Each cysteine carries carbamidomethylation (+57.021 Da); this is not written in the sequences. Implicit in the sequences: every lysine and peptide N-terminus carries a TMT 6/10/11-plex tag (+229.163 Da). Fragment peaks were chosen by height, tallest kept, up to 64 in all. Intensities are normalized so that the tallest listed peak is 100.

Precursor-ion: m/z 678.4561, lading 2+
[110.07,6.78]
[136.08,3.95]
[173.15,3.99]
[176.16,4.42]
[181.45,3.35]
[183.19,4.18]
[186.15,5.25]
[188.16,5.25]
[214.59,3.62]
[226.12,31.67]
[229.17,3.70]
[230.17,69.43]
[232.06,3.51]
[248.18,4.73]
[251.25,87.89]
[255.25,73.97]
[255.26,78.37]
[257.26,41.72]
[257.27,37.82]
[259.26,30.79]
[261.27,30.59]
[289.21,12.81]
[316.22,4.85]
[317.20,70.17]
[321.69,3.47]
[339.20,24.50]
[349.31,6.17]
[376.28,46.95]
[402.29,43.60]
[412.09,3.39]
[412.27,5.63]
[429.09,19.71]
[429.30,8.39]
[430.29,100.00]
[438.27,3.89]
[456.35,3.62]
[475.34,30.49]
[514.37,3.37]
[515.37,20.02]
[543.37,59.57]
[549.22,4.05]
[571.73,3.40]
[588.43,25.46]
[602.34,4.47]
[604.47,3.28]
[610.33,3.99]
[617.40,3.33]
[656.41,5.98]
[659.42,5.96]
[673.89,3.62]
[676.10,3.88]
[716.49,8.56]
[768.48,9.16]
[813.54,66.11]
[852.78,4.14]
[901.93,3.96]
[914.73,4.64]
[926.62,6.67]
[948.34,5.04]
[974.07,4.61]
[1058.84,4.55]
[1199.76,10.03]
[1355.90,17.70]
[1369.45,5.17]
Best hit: SIIPQIVK - very high
Molecular formula: C58[13C]8H116N12[15N]2O15
Error: +1.7 ppm
Share of listed intensity explained: 53%
Bond coverage: 7 of 7
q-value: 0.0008
Protein match: L-lactate dehydrogenase (A0A3Q2GQM8)
Taxon: Cyprinodon variegatus
Measured neutral mass: 1354.898 Da
Order not fixed by the main ion series: none
Assignments: b2 430.29; b1 317.20; intact tag 230.17; y5 813.54; b3 543.37; y1 376.28; a2 402.29; int. PQ 226.12; y2 475.34; y3 588.43; int. IPQ 339.20; a3 515.37; precursor 1355.90; a1 289.21; b5 768.48; y4 716.49; y6 926.62; b2-H2O 412.27; int. PQIV 438.27

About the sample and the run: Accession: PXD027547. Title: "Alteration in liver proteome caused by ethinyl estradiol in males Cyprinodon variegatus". Taxonomy: Cyprinodon variegatus. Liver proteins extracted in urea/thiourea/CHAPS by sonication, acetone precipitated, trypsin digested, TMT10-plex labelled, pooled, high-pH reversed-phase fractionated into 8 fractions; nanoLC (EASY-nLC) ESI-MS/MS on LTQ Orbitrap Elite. Proteolysis: trypsin. MS used: LTQ Orbitrap Elite.